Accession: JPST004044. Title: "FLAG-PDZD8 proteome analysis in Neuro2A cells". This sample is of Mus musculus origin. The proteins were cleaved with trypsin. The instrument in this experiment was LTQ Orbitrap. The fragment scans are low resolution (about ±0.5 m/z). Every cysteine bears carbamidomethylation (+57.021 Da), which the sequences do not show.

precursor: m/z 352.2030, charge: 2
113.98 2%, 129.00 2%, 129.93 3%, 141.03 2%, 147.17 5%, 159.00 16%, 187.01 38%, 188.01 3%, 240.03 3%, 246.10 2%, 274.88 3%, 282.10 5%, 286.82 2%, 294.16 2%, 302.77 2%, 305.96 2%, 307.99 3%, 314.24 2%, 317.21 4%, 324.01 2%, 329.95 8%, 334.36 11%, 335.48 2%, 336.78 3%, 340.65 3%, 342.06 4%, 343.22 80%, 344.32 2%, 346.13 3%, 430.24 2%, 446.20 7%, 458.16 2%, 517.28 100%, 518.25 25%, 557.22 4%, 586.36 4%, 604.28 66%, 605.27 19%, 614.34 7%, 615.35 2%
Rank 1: VSAEAVK (prob. 99%)
Modified residues: none
Theoretical neutral mass: 702.3912 Da
Mass error: +0.3 ppm
Share of listed intensity explained: 82%
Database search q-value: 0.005
Taxon: Mus musculus
Stretches of unproven order: none
Labelled peaks: 147.17 -> y1, 159.00 -> a2, 187.01 -> b2, 240.03 -> b3-H2O, 246.10 -> y2, 302.77 -> y6^2, 317.21 -> y3, 343.22 -> p-H2O^2, 446.20 -> y4, 458.16 -> b5, 517.28 -> y5, 518.25 -> y5 M+1, 557.22 -> b6, 586.36 -> y6-H2O, 604.28 -> y6, 605.27 -> y6 M+1